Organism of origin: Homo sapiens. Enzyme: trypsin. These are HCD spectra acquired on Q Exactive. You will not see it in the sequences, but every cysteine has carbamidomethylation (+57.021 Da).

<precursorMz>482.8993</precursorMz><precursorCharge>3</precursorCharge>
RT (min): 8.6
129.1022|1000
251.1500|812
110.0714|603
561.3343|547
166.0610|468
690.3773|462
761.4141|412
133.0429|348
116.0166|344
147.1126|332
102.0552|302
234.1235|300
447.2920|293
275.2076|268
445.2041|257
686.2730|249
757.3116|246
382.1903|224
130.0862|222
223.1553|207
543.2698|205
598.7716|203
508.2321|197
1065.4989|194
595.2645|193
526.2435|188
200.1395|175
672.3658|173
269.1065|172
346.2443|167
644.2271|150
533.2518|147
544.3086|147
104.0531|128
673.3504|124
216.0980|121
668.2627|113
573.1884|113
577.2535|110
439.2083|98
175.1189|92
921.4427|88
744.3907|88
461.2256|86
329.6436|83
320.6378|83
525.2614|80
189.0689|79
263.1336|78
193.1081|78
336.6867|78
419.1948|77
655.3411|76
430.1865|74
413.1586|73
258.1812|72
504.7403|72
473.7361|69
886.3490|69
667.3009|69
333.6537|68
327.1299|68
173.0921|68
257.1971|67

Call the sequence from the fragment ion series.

Charge 3+ and m/z 482.8993 put the neutral mass of the precursor at 1445.676 Da.

y ions in order from the C-terminus, measured from water plus a proton (19.018):
y1 147.1126: +128.0948 = K
y2 275.2076: +128.0950 = K
y3 346.2443: +71.0367 = A
y4 447.2920: +101.0477 = T
y5 561.3343: +114.0423 = N
y6 690.3773: +129.0430 = E
y7 761.4141: +71.0368 = A
y8 921.4427: +160.0286 = C(+57.02)
y10 1065.4989: +144.0562 = a mass that would fit G + S
End of the y ladder to MH+: 381.18 = an open gap

Here is the b series, read from the N-terminus and starting from a proton (1.007):
b2 251.1500: +250.1427 = a mass that would fit H + L/I
b3 382.1903: +131.0403 = M
b4 439.2083: +57.0180 = G
b5 526.2435: +87.0352 = S
b6 686.2730: +160.0295 = C(+57.02)
b7 757.3116: +71.0386 = A
b8 886.3490: +129.0374 = E

These singly charged ions give only part of the sequence: (250.1427 Da)MGSCAENTAKK.

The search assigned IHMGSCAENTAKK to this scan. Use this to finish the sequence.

Gap 250.1427 -> IH (250.143)
Peptide mass: 1445.676 Da (calculated).

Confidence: 99%
Identified fragments: y(1) at 147.1126, y(2) at 275.2076, y(3) at 346.2443, y(4) at 447.2920, y(5) at 561.3343, y(6) at 690.3773, y(7) at 761.4141, y(8) at 921.4427, y(8)²⁺ at 461.2256, y(9)²⁺ at 504.7403, y(10) at 1065.4989, y(10)²⁺ at 533.2518, y(11)²⁺ at 598.7716, y(12)²⁺ at 667.3009, y(12)³⁺ at 445.2041, b(2) at 251.1500, b(3) at 382.1903, b(4) at 439.2083, b(5) at 526.2435, b(6) at 686.2730, b(7) at 757.3116, b(8) at 886.3490, y(1)-H2O at 129.1022, y(1)-NH3 at 130.0862, y(2)-H2O at 257.1971, y(2)-NH3 at 258.1812, y(5)-NH3 at 544.3086, y(6)-H2O at 672.3658, y(6)-NH3 at 673.3504, y(6)-H2O²⁺ at 336.6867, y(7)-NH3 at 744.3907, b(5)-H2O at 508.2321, b(6)-H2O at 668.2627, a(2) at 223.1553, internal TA at 173.0921, internal MG at 189.0689, internal AK at 200.1395, internal NT at 216.0980, internal HM at 269.1065, internal HMGS at 413.1586, imm. E at 102.0552, imm. M at 104.0531, imm. H at 110.0714, imm. C(cam) at 133.0429